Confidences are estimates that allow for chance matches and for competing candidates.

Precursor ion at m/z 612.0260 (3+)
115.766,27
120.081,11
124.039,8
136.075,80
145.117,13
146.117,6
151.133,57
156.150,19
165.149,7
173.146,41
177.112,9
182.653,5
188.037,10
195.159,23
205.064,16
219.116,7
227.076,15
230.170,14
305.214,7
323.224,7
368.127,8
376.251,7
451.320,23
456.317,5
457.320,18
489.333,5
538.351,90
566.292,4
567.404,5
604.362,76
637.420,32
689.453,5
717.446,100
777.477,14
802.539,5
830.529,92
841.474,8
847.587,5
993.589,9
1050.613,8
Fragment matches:
717.446 b4
830.529 b5
538.351 y2
136.075 immonium Y
604.362 b3
637.420 y3
451.320 y1
205.064 internal GM(ox)
777.477 y5-CH4SO
993.589 b6
368.127 internal YGM(ox)
1050.613 b7
841.474 y5
305.214 whole tag
376.251 b1
802.539 a5
489.333 b2
689.453 a4
Peptide candidates: {"(tmtpro)-ALDLLYGM(ox)VSK(tmtpro)": 0.99}
Modifications: a TMTpro tag on the N-terminus, oxidation on M8 and a TMTpro tag on K11; Molecular formula: C71[13C]14H142N14[15N]4O23S; Theoretical neutral mass: 1833.0567 Da; Mass error: -0.3 ppm; Bonds covered: 10 of 10; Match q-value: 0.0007

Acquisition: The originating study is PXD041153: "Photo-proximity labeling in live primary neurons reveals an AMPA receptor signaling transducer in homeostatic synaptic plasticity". The sample material stems from Rattus norvegicus. Sample conditions: material: primary neurons. The proteins underwent trypsin digestion. Instrument of acquisition: Orbitrap Exploris 480. Peaks come from MaxQuant's processed lists, in which most multiply charged fragments are given as 1+.